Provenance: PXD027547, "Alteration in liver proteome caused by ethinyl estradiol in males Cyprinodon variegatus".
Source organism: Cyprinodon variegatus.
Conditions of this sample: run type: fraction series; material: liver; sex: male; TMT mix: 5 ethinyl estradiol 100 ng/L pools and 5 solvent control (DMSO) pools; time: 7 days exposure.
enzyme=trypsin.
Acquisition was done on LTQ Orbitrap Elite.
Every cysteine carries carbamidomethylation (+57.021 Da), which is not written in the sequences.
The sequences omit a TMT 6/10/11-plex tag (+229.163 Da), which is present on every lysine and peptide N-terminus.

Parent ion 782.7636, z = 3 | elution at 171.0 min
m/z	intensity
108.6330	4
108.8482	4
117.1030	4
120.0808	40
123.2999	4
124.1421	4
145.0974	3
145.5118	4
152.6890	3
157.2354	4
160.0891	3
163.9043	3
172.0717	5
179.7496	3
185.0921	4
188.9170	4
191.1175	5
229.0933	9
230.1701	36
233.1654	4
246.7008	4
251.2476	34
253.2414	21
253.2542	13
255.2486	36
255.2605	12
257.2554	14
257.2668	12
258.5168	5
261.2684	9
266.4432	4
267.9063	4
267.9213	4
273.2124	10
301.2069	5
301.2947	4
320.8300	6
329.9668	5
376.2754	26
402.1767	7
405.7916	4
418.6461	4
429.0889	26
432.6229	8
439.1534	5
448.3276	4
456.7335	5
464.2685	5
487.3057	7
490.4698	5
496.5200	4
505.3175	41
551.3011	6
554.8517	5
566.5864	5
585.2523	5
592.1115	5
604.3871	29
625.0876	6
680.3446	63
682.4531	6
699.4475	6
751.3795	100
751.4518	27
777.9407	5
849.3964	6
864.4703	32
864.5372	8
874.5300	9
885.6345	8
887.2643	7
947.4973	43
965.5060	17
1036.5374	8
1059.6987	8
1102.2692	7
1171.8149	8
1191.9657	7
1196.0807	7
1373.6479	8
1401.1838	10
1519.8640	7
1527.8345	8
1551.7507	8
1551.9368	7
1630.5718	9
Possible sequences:
* AYSEALTAFGNGALFVEK (confidence 99%)
Mods: only the fixed ones; Molecular formula: C103[13C]8H170N22[15N]2O31; Mass error: +0.7 ppm; Matched intensity: 51%; Bond coverage: 12 of 17
Fragment annotation: 120.08: Imm-F, 172.07: int. GN, 229.09: int. GNG, 230.17: whole tag, 273.21: a(1), 301.21: b(1), 376.28: y(1), 464.27: b(2), 487.31: y(2)-H2O, 505.32: y(2), 551.30: b(3), 604.39: y(3), 680.34: b(4), 751.38: b(5), 751.45: y(4), 864.47: b(6), 864.54: y(5), 947.50: b(7)-H2O, 965.51: b(7)